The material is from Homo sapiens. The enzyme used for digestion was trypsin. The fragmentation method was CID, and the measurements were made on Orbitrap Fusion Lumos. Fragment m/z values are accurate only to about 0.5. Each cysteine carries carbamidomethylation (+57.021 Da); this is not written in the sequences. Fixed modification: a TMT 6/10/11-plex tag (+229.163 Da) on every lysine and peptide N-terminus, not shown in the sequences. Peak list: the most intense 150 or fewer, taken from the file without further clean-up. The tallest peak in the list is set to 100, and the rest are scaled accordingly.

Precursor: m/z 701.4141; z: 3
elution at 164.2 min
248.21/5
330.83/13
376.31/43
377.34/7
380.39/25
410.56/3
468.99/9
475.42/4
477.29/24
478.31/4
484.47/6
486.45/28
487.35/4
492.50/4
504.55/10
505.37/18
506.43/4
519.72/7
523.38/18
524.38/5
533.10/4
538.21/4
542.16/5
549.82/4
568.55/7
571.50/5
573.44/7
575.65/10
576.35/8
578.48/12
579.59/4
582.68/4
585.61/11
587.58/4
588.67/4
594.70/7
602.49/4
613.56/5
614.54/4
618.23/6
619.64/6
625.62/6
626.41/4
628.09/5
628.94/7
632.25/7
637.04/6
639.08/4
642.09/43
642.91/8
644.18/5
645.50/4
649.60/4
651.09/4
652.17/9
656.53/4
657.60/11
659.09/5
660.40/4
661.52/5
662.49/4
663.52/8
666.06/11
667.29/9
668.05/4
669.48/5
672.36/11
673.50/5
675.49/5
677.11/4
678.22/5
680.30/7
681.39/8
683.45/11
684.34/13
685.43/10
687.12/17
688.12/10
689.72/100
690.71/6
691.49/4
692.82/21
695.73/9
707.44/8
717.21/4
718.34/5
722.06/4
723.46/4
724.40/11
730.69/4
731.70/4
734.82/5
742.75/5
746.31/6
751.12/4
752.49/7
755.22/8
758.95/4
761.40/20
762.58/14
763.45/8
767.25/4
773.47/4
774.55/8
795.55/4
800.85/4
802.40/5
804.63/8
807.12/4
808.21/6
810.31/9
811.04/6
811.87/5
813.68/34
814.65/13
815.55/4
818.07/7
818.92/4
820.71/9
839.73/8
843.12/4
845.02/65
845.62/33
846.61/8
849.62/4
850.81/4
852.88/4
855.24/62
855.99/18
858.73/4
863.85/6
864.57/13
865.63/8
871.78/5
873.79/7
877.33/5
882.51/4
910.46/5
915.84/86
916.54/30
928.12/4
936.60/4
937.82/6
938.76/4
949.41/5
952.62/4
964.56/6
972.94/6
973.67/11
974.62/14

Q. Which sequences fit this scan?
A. {"FIYVAIAQFIETTK": "99%"}

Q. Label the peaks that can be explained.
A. 376.31 = y1, 477.29 = y2, 578.48 = y3, 707.44 = y4, 820.71 = y5, 752.49 = b4, 936.60 = b6, 504.55 = b7++, 642.09 = b9++, 813.68 = b12++, 689.72 = b10-H2O++, 804.63 = b12-H2O++, 855.24 = b13-H2O++, 695.73 = p-H2O+++, 478.31 = y2 M+1, 579.59 = y3 M+1

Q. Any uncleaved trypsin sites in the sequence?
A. No, none.

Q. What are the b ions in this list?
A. b4, b6, b7, b9 and b12.

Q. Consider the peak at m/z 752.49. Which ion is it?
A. m/z 752.49 is due to b4, that is, the first 4 residues (FIYV), charge 1+.

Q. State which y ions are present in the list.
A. y1, y2, y3, y4 and y5.